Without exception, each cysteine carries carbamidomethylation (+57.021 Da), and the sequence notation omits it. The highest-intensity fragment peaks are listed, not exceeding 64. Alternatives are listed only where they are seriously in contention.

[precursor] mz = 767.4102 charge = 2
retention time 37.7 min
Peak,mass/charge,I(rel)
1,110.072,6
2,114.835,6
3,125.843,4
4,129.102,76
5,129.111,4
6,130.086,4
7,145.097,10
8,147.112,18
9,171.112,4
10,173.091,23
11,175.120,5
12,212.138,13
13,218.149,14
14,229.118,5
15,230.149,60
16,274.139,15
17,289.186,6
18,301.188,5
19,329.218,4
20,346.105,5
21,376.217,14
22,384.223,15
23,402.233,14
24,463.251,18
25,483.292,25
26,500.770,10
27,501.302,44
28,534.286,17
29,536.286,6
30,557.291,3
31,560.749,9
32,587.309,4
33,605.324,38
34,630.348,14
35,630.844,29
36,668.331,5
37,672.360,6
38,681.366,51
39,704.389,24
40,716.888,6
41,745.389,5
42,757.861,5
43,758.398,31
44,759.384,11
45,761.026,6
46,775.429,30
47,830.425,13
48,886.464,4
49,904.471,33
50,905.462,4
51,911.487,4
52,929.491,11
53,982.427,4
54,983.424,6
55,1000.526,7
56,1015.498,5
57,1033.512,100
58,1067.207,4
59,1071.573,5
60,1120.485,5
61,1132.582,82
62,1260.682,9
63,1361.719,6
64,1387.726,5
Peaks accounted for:
mz,ion
147.112,y1 +K
218.149,y2 +A
289.186,y3 +A
376.217,y4 +S
463.251,y5 +S
534.286,y6 +A
605.324,y7 +A
704.389,y8 +V
775.429,y9 +A
904.471,y10 +E
1033.512,y11 +E
1132.582,y12 +V
1260.682,y13 +K
630.844,y13++
1361.719,y14 +T
681.366,y14++
716.888,y15++ +A
173.091,b2 +TA
274.139,b3 +T
402.233,b4 +K
501.302,b5 +V
630.348,b6 +E
759.384,b7 +E
830.425,b8 +A
929.491,b9 +V
1000.526,b10 +A
500.770,b10++
1071.573,b11 +A
536.286,b11++
129.102,y1-H2O
130.086,y1-NH3
587.309,y7-H2O
886.464,y10-H2O
1015.498,y11-H2O
672.360,y14-H2O++
384.223,b4-H2O
483.292,b5-H2O
911.487,b9-H2O
145.097,a2
758.398,parent-H2O++
171.112,int. AV
212.138,int. TK-H2O
229.118,int. VE
230.149,int. TK
301.188,int. ATK
329.218,int. TKV
Possible identities:
1. TATKVEEAVAASSAAK: 99%
Modified residues: none
Calculated monoisotopic mass: 1532.8046 Da
Error: +0.8 ppm
Explained intensity: 91%
Backbone bonds with an ion: 15 of 15
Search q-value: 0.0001
Protein: CRAL-TRIO domain-containing protein (AXG93_725s1190, A0A176WE05)
Protein positions: 6-21
Taxon: Marchantia polymorpha
Precursor neutral mass: 1532.806 Da
Order taken from the database: none

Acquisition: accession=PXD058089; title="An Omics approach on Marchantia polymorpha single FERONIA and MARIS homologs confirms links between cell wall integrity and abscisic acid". The material is from Marchantia polymorpha. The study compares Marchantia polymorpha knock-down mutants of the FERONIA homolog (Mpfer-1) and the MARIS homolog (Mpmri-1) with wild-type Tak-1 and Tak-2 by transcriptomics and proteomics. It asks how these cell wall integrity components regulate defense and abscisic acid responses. Experimental condition: run type: fraction series; material: thallus with rhizoids; pooled conditions: Tak-1, Tak-2, Mpfer-1, Mpmri-1; extract: strong cation exchange fractionation; fraction: SCX fraction 7. enzyme=trypsin. Instrument: Q Exactive Plus; fragmentation: HCD.